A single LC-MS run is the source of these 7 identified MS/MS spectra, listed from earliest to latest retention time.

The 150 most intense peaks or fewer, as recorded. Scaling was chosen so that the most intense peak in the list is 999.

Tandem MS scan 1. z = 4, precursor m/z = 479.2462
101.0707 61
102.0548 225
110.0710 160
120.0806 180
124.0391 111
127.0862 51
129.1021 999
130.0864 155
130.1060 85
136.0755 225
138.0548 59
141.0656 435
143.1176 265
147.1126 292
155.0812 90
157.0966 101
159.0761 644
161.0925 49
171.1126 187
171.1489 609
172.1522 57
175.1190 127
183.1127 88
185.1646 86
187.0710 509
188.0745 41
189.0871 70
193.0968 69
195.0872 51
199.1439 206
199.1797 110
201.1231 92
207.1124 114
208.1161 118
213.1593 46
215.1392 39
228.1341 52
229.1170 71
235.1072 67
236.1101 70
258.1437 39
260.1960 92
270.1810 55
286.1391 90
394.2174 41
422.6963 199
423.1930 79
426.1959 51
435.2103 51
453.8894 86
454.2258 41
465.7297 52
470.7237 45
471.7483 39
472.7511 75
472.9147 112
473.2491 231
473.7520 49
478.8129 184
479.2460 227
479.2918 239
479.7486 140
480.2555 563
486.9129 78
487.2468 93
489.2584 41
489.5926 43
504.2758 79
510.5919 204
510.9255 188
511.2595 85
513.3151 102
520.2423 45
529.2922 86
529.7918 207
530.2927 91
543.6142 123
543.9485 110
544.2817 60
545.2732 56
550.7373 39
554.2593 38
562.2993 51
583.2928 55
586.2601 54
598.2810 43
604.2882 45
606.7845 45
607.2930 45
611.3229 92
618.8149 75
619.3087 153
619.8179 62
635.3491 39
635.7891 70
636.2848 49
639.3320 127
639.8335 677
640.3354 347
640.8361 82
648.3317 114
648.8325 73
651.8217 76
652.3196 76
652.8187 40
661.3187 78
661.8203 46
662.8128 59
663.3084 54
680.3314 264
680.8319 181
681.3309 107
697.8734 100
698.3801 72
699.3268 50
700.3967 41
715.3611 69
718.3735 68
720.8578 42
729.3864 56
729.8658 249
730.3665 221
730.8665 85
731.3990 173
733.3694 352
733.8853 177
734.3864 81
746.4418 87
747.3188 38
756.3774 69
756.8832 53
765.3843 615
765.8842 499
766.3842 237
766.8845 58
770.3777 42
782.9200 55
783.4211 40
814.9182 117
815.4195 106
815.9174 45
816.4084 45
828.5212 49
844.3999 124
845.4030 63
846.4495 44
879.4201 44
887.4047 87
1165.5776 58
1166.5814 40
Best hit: GEVVAVGHGTKDEEM[Oxidation]VLK
Confidence: 99%
Calculated mass: 1912.9564 Da; Bonds covered: 10 of 17; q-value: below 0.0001
Assignments: 147.11 is y1, 260.20 is y2, 879.42 is y7, 1165.58 is y10, 583.29 is y10²⁺, 651.82 is y11²⁺, 680.33 is y12²⁺, 453.89 is y12³⁺, 729.87 is y13²⁺, 486.91 is y13³⁺, 765.38 is y14²⁺, 510.59 is y14³⁺, 814.92 is y15²⁺, 543.61 is y15³⁺, 187.07 is b2, 286.14 is b3, 129.10 is y1-H2O, 130.09 is y1-NH3, 619.82 is y11-CH4SO²⁺, 648.33 is y12-CH4SO²⁺, 720.86 is y13-H2O²⁺, 756.38 is y14-H2O²⁺, 782.92 is y15-CH4SO²⁺, 159.08 is a2, 258.14 is a3, 479.25 is precursor⁴⁺, 228.13 is int. AVG, 270.18 is int. VVA, 102.05 is imm(E), 110.07 is imm(H), 130.11 is y1-H2O+i, 188.07 is b2+i, 454.23 is y12³⁺+i, 487.25 is y13³⁺+i, 510.93 is y14³⁺+i, 511.26 is y14³⁺+2i, 543.95 is y15³⁺+i, 544.28 is y15³⁺+2i, 648.83 is y12-CH4SO²⁺+i, 652.32 is y11²⁺+i, 652.82 is y11²⁺+2i, 680.83 is y12²⁺+i, 681.33 is y12²⁺+2i, 730.37 is y13²⁺+i, 730.87 is y13²⁺+2i, 756.88 is y14-H2O²⁺+i, 765.88 is y14²⁺+i, 766.38 is y14²⁺+2i, 766.88 is y14²⁺+3i, 783.42 is y15-CH4SO²⁺+i, 815.42 is y15²⁺+i, 815.92 is y15²⁺+2i, 1166.58 is y10+i

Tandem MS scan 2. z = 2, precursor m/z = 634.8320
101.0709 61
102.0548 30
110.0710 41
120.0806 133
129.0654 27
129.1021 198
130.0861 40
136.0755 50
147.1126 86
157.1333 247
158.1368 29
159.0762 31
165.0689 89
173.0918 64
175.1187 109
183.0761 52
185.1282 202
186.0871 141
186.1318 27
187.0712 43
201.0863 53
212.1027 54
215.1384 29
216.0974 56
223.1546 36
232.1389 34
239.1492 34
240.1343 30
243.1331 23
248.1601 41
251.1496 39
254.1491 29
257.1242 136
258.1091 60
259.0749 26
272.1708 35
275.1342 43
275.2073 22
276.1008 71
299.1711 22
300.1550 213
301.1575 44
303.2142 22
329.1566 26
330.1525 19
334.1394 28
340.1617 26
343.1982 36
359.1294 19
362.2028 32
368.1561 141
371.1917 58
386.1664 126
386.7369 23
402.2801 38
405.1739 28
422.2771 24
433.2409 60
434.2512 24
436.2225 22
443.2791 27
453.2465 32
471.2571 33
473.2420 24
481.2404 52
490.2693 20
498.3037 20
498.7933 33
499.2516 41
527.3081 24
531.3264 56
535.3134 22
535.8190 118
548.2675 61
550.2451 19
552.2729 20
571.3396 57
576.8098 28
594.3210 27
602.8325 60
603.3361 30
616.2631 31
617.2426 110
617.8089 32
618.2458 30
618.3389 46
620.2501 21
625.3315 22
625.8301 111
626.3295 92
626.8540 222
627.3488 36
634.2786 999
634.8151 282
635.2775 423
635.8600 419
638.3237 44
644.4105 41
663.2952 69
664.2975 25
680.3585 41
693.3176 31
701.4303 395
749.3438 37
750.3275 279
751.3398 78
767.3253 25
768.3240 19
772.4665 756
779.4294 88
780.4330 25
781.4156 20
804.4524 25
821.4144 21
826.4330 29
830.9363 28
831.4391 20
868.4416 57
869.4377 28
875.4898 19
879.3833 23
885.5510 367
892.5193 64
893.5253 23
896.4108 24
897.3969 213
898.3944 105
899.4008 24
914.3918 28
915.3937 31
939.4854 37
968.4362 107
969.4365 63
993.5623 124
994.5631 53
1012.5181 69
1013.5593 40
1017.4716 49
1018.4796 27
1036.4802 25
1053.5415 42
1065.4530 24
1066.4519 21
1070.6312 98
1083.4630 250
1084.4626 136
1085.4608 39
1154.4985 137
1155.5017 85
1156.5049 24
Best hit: M[Oxidation]QTIVEEFKK
Confidence: 90%
Calculated mass: 1267.6482 Da; Bonds covered: 7 of 9; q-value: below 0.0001
Assignments: 147.11 is y1, 275.21 is y2, 422.28 is y3, 680.36 is y5, 779.43 is y6, 892.52 is y7, 993.56 is y8, 276.10 is b2, 129.10 is y1-H2O, 130.09 is y1-NH3, 875.49 is y7-NH3, 212.10 is b2-CH4SO, 259.07 is b2-NH3, 602.83 is precursor-CH4SO²⁺, 625.83 is precursor-H2O²⁺, 101.07 is imm(Q), 102.05 is imm(E), 120.08 is imm(F), 603.34 is precursor-CH4SO²⁺+i, 626.33 is precursor-H2O²⁺+i, 780.43 is y6+i, 893.53 is y7+i, 994.56 is y8+i
Probably co-isolated: IADAFSNDANTK, 2+, precursor 633.80. Ions: 185.13 is b2, 248.16 is y2, 300.16 is b3, 362.20 is y3, 371.19 is b4, 433.24 is y4, 548.27 is y5, 749.34 is y7, 896.41 is y8

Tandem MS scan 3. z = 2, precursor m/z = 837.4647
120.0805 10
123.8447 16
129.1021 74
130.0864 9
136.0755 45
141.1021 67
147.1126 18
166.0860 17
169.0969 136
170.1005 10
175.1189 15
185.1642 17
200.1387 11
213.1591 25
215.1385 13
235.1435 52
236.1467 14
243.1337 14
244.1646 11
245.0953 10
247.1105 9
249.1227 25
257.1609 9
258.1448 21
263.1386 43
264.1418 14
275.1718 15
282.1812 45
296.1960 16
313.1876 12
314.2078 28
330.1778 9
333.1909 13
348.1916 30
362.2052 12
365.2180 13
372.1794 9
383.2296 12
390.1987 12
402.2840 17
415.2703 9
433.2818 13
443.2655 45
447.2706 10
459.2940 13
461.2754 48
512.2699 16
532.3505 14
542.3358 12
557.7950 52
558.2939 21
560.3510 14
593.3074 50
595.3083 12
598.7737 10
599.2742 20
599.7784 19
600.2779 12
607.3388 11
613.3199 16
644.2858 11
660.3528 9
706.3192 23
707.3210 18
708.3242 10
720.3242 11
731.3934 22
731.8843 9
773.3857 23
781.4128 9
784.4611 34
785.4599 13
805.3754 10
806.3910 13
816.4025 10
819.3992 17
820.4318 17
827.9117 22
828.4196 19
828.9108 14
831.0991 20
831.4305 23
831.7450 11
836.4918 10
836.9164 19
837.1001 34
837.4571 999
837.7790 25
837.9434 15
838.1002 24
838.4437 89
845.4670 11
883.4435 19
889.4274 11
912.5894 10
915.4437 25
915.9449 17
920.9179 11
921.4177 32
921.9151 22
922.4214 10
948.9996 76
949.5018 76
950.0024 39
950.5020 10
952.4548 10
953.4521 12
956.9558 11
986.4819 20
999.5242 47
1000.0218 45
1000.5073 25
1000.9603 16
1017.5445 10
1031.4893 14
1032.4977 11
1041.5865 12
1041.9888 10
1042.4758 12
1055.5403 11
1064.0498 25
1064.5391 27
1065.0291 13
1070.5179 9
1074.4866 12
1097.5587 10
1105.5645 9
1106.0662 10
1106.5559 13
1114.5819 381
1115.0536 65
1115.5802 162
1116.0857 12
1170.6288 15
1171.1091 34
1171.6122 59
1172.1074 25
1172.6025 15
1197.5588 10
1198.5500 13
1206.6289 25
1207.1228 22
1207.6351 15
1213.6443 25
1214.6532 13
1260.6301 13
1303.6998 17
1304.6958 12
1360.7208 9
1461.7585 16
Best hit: LVTFVPTAQAEDVRK
Confidence: 99%
Calculated mass: 1672.9148 Da; Bonds covered: 7 of 14; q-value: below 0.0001
Assignments: 147.11 is y1, 402.28 is y3, 1017.54 is y9, 1114.58 is y10, 557.80 is y10²⁺, 1213.64 is y11, 607.34 is y11²⁺, 1360.72 is y12, 1461.76 is y13, 731.39 is y13²⁺, 213.16 is b2, 314.21 is b3, 461.28 is b4, 560.35 is b5, 129.10 is y1-H2O, 130.09 is y1-NH3, 999.52 is y9-H2O, 1000.51 is y9-NH3, 1097.56 is y10-NH3, 296.20 is b3-H2O, 443.27 is b4-H2O, 542.34 is b5-H2O, 185.16 is a2, 433.28 is a4, 532.35 is a5, 348.19 is int. VTF, 120.08 is imm(F), 558.29 is y10²⁺+i, 1115.58 is y10+i, 1214.65 is y11+i
Probably co-isolated: YVVM[Oxidation]SAPSKDDTPM[Oxidation]FVC[Carbamidomethyl]GVNEK, 3+, precursor 836.04. Ions: 263.14 is b2, 362.21 is b3, 390.20 is y3, 706.32 is y6, 952.45 is y8

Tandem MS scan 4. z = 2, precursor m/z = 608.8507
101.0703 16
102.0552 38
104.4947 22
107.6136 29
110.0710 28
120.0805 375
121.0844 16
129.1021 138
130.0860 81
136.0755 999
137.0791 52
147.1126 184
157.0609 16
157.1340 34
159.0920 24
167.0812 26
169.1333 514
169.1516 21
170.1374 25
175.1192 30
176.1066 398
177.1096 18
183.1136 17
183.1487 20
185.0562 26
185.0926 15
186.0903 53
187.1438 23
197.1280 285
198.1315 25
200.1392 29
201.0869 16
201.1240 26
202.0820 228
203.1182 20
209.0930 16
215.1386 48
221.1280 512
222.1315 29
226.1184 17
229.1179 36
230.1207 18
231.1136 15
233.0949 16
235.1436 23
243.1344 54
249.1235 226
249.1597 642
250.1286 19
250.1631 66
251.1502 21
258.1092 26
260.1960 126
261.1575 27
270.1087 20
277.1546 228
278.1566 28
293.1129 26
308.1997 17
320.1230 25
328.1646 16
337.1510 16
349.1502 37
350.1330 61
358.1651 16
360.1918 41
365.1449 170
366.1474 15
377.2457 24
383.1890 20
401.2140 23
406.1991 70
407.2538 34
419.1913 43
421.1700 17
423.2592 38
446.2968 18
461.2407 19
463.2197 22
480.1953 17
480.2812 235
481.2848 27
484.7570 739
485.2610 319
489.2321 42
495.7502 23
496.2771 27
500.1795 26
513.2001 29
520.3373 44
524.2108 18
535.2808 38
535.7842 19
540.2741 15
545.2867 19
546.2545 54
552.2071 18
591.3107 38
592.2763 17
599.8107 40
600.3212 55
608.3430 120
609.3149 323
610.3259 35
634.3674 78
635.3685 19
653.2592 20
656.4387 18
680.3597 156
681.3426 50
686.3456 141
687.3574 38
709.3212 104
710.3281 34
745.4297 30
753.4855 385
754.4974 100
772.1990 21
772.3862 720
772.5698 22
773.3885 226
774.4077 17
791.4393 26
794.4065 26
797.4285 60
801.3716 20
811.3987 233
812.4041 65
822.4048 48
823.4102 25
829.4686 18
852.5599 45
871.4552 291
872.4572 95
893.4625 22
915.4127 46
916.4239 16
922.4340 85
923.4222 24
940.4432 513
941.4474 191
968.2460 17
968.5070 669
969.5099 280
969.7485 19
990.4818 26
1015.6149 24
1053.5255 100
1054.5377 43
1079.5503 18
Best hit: SNYVPPIVLSK
Confidence: 85%
Calculated mass: 1215.6863 Da; Bonds covered: 6 of 10; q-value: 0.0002
Assignments: 147.11 is y1, 446.30 is y4, 656.44 is y6, 753.49 is y7, 377.25 is y7²⁺, 852.56 is y8, 1015.61 is y9, 202.08 is b2, 365.14 is b3, 129.10 is y1-H2O, 130.09 is y1-NH3, 185.06 is b2-NH3, 337.15 is a3, 136.08 is imm(Y), 137.08 is imm(Y)+i, 366.15 is b3+i
Probably co-isolated: YLEMAEGYIK, 2+, precursor 608.80. Ions: 260.20 is y2, 277.15 is b2, 406.20 is b3, 423.26 is y3, 480.28 is y4, 680.36 is y6, 811.40 is y7, 940.44 is y8, 1053.53 is y9

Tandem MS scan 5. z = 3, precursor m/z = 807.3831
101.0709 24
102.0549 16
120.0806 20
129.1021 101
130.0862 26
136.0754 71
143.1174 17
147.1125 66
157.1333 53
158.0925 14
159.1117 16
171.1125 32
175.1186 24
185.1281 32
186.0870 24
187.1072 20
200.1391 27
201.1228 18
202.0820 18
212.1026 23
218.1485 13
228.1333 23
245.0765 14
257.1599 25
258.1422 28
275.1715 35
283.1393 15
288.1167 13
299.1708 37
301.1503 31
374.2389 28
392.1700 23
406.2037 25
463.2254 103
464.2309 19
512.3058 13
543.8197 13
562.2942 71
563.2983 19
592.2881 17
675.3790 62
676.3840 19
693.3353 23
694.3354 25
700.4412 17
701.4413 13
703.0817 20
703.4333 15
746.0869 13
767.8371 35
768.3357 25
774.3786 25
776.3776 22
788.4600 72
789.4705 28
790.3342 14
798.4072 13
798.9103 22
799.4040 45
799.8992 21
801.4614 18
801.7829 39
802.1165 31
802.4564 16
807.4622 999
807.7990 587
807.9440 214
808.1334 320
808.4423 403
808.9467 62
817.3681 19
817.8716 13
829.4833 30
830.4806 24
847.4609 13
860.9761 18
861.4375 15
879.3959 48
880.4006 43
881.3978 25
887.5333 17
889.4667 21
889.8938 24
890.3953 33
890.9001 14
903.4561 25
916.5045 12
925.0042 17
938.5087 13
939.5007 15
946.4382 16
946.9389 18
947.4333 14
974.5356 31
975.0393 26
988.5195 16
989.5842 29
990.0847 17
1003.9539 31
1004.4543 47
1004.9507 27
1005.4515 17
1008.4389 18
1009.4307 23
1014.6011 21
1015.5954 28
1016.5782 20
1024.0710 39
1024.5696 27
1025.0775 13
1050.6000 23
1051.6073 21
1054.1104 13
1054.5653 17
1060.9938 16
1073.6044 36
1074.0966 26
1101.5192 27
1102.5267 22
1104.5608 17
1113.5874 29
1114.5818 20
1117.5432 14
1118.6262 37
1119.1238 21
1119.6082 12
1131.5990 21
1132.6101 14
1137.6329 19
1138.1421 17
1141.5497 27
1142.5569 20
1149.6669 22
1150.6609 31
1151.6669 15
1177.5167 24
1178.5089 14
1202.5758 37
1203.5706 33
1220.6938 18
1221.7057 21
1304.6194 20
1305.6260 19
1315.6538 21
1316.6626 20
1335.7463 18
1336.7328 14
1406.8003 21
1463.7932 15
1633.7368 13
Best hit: VSNIDLSSDNAYSDLC[Carbamidomethyl]DYIKK
Confidence: 90%
Calculated mass: 2419.1213 Da; Bonds covered: 9 of 20; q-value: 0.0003
Assignments: 147.11 is y1, 939.50 is y7, 1141.55 is y9, 1304.62 is y10, 889.89 is y15²⁺, 946.44 is y16²⁺, 1003.95 is y17²⁺, 187.11 is b2, 301.15 is b3, 129.10 is y1-H2O, 130.09 is y1-NH3, 283.14 is b3-H2O, 159.11 is a2, 136.08 is imm(Y), 890.40 is y15²⁺+i, 890.90 is y15²⁺+2i, 946.94 is y16²⁺+i, 947.43 is y16²⁺+2i, 1004.45 is y17²⁺+i, 1004.95 is y17²⁺+2i, 1005.45 is y17²⁺+3i, 1142.56 is y9+i, 1305.63 is y10+i
Probably co-isolated: AVLPNPQDLGENYEGETSIGC[Carbamidomethyl]R, 3+, precursor 807.04. Ions: 171.11 is b2, 175.12 is y1, 392.17 is y3, 592.29 is y5, 693.34 is y6, 879.40 is y8, 1008.44 is y9

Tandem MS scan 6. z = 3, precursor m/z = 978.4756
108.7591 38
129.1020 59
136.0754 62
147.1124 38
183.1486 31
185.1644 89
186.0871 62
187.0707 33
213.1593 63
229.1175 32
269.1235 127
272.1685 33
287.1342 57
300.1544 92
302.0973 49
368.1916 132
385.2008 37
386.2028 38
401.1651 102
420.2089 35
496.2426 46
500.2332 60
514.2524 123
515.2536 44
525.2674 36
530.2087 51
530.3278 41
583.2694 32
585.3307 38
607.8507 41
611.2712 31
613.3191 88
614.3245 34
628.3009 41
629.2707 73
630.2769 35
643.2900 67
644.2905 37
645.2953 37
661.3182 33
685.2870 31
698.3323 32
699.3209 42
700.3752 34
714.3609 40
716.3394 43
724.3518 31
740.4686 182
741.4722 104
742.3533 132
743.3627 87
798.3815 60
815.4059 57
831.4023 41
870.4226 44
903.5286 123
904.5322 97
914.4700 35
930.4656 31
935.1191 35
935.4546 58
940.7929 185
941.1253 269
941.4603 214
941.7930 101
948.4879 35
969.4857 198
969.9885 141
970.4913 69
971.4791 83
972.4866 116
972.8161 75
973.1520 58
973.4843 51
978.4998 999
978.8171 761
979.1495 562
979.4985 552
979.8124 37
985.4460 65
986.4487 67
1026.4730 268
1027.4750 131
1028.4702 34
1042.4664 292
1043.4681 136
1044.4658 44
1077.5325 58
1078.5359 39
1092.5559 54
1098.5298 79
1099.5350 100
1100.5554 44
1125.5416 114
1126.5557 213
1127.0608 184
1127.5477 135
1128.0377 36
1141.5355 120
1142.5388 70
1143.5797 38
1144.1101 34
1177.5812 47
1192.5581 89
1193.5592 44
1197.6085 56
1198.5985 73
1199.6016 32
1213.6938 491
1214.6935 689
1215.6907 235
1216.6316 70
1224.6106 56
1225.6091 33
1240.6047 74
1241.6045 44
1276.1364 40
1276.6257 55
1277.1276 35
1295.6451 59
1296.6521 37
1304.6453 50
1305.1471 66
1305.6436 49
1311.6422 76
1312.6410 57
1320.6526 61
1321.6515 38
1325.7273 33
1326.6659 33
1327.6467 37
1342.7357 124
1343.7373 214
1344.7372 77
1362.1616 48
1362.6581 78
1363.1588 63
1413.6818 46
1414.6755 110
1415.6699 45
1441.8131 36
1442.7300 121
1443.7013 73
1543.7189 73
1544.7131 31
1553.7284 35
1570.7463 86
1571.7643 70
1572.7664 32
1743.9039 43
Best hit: IPDGPTTPEIAYQMVKDETFAQTQPR
Confidence: 90%
Calculated mass: 2932.4277 Da; Bonds covered: 12 of 25; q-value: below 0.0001
Assignments: 272.17 is y2, 700.38 is y6, 948.49 is y8, 1077.53 is y9, 1192.56 is y10, 1320.65 is y11, 1126.56 is y19²⁺, 1276.14 is y22²⁺, 1304.65 is y23²⁺, 1362.16 is y24²⁺, 940.79 is y25³⁺, 1092.56 is b11, 831.40 is y14-NH3²⁺, 1295.65 is y23-H2O²⁺, 183.15 is a2, 972.49 is precursor-H2O³⁺, 136.08 is imm(Y), 941.13 is y25³⁺+i, 941.46 is y25³⁺+2i, 941.79 is y25³⁺+3i, 972.82 is precursor-H2O³⁺+i, 973.15 is precursor-H2O³⁺+2i, 973.48 is precursor-H2O³⁺+3i, 1078.54 is y9+i, 1127.06 is y19²⁺+i, 1193.56 is y10+i, 1305.15 is y23²⁺+i, 1305.64 is y23²⁺+2i, 1321.65 is y11+i, 1362.66 is y24²⁺+i, 1363.16 is y24²⁺+2i
Probably co-isolated: NATVQMAVVPM[Oxidation]LC[Carbamidomethyl]GSSFK, 2+, precursor 978.47. Ions: 147.11 is y1, 186.09 is b2, 287.13 is b3, 386.20 is b4, 525.27 is y5, 716.34 is b7, 798.38 is y7, 815.41 is b8, 914.47 is b9, 1042.47 is y9, 1141.54 is y10, 1240.60 is y11, 1311.64 is y12, 1570.75 is y14

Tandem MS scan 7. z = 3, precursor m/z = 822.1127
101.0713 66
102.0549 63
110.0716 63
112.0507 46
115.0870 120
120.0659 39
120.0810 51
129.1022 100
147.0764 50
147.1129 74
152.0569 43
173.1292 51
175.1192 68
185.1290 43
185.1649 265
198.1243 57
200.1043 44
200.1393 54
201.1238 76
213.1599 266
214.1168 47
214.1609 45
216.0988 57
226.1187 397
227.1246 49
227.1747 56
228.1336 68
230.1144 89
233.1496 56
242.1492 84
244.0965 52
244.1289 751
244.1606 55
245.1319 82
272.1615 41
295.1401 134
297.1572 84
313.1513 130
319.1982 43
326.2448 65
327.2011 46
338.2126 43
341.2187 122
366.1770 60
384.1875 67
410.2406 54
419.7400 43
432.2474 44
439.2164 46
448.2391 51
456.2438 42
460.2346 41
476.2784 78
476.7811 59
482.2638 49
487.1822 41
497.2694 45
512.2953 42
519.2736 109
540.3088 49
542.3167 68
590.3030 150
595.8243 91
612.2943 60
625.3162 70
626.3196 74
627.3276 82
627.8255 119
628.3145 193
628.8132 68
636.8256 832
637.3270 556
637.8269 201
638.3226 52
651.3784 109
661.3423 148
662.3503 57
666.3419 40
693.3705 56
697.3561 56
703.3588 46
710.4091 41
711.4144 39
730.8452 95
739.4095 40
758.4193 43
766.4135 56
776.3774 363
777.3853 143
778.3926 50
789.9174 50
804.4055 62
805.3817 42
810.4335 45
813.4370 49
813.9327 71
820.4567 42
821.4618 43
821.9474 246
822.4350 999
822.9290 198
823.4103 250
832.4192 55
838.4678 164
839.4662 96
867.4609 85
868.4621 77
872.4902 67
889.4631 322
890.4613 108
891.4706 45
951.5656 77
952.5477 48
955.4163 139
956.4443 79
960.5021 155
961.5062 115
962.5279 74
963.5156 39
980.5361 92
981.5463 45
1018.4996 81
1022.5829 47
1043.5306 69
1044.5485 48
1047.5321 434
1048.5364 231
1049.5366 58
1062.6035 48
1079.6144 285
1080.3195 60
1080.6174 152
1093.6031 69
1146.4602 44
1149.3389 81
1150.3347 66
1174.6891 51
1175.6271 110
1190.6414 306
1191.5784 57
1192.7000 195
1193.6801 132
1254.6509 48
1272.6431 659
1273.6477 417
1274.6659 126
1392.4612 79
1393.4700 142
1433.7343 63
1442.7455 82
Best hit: LVLTDPAQLAGLPQSAIDAAAETAK
Confidence: 99%
Calculated mass: 2463.3221 Da; Bonds covered: 18 of 24; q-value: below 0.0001
Assignments: 147.11 is y1, 319.20 is y3, 448.24 is y4, 519.27 is y5, 661.34 is y7, 776.38 is y8, 889.46 is y9, 960.50 is y10, 1047.53 is y11, 1272.64 is y13, 636.83 is y13²⁺, 693.37 is y14²⁺, 1442.75 is y15, 813.93 is y17²⁺, 213.16 is b2, 326.24 is b3, 542.32 is b5, 710.41 is b7, 838.47 is b8, 951.57 is b9, 1022.58 is b10, 1079.61 is b11, 1192.70 is b12, 129.10 is y1-H2O, 200.14 is y2-H2O, 201.12 is y2-NH3, 1254.65 is y13-H2O, 627.83 is y13-H2O²⁺, 628.31 is y13-NH3²⁺, 820.46 is b8-H2O, 1174.69 is b12-H2O, 185.16 is a2, 185.13 is int. LA, 198.12 is int. PQ-CO, 200.10 is int. AQ, 214.12 is int. AAA, 216.10 is int. QS, 226.12 is int. PQ, 242.15 is int. QL, 272.16 is int. SAI, 295.14 is int. PQS-H2O, 297.16 is int. PAQ, 313.15 is int. PQS, 384.19 is int. PQSA, 410.24 is int. PAQL, 497.27 is int. PQSAI, 101.07 is imm(Q), 102.05 is imm(E), 214.16 is b2+i, 227.12 is int. PQ+i, 628.81 is y13-NH3²⁺+i, 637.33 is y13²⁺+i, 637.83 is y13²⁺+2i, 638.32 is y13²⁺+3i, 662.35 is y7+i, 777.39 is y8+i, 778.39 is y8+2i, 821.46 is b8-H2O+i, 839.47 is b8+i, 890.46 is y9+i, 891.47 is y9+2i, 961.51 is y10+i, 1048.54 is y11+i, 1049.54 is y11+2i, 1080.62 is b11+i, 1273.65 is y13+i

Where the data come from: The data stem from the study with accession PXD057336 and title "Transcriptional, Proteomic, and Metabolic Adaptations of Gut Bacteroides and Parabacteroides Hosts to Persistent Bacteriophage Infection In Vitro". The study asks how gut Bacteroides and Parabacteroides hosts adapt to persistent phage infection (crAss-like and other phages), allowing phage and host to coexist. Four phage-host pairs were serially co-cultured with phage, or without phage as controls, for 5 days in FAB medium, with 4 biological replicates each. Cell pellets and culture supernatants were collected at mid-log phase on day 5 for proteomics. The protein sample was treated with trypsin for digestion. Instrument: Orbitrap Exploris 480 (fragmentation by HCD).